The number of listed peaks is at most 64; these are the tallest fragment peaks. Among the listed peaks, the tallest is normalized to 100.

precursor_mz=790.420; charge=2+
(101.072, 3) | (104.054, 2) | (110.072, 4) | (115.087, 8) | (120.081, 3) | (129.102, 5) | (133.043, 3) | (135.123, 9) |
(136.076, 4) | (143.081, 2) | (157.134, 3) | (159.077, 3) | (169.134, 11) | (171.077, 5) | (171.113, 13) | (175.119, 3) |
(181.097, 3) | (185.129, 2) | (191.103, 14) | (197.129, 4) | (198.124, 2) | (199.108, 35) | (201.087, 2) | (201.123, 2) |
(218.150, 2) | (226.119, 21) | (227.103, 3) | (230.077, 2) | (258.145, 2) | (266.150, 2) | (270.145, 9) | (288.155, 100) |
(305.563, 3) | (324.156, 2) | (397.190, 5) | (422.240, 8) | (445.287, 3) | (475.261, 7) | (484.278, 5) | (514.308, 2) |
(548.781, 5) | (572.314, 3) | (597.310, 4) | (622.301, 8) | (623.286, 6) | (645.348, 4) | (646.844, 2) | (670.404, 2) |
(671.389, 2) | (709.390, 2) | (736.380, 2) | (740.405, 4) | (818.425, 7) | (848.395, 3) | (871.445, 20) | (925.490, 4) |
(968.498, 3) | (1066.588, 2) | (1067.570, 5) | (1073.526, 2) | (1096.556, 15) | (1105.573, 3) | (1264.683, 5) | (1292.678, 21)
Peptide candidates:
* GGK[Label:13C(6)]PEPPAMPQPVPTA (highly likely, 90%)
Mods: a heavy SILAC label on K3 | Elemental formula: C64[13C]6H112N18O21S | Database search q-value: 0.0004 | Protein match: Small ribosomal subunit protein uS3 (Rps3, P62908) | Position in protein: 228-243 | Protein's organism: Mus musculus | Observed mass: 1578.825 Da | Stretches of unproven order: G1-E5, P7-A8, T15-A16
Peak annotations: 191.10 y2 +TA, 288.16 y3 +P, 484.28 y5 +PV, 709.39 y7 +PQ, 1105.57 y11, 475.26 b5, 572.31 b6 +P, 740.41 b8 +PA, 871.45 b9 +M, 968.50 b10 +P, 1096.56 b11 +Q, 548.78 b11^2, 597.31 b12^2 +P, 1292.68 b13 +V, 646.84 b13^2, 270.15 y3-H2O, 1264.68 a13, 169.13 internal PV-CO, 171.11 internal PT-CO, 181.10 internal PT-H2O, 197.13 internal PV, 198.12 internal PQ-CO, 199.11 internal PT, 226.12 internal PQ, 227.10 internal PE, 266.15 internal PPA, 324.16 internal PEP, 397.19 internal PPAM, 422.24 internal PQPV, 622.30 internal PPAMPQ, 623.29 internal PEPPAM, 101.07 immonium Q, 104.05 immonium M

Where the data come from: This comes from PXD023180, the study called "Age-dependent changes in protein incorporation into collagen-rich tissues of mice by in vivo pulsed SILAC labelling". Organism: Mus musculus. Conditions of this sample: treatment: pulsed SILAC heavy lysine diet. Digested with trypsin. Ion dissociation was performed by HCD.